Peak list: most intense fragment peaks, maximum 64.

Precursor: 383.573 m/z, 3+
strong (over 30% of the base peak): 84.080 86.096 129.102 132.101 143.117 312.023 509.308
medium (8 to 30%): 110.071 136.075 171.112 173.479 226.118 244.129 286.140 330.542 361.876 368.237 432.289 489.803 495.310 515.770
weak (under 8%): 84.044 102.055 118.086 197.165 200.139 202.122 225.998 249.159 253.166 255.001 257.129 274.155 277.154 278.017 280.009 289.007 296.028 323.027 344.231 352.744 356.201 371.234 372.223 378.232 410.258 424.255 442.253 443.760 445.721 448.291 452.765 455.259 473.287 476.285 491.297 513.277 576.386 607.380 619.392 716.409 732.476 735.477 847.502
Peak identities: 132.101 = y1; 607.380 = y5; 735.477 = y6; 368.237 = y6²⁺; 432.289 = y7²⁺; 489.803 = y8²⁺; 171.112 = b2; 286.140 = b3; 371.234 = b7²⁺; 452.765 = b8²⁺; 509.308 = b9²⁺; 443.760 = b8-H2O²⁺; 143.117 = a2; 200.139 = internal KA; 244.129 = internal DK; 249.159 = internal YI-CO; 277.154 = internal YI; 372.223 = internal DKK; 476.285 = internal AKYI; 491.297 = internal KAKY; 84.080 = K-NH3 immonium; 86.096 = L/I immonium; 136.075 = Y immonium
Possible sequences:
1) GLDKKAKYIL	99%
Modified residues: none
Theoretical neutral mass: 1147.6965 Da
Explained intensity: 58%
Bond coverage: 7 of 9
Neutral mass: 1147.697 Da

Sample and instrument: Species of origin: Homo sapiens. Peptides analyzed as is, no protease digest. For these measurements the instrument was Orbitrap Fusion and fragmentation was done by HCD.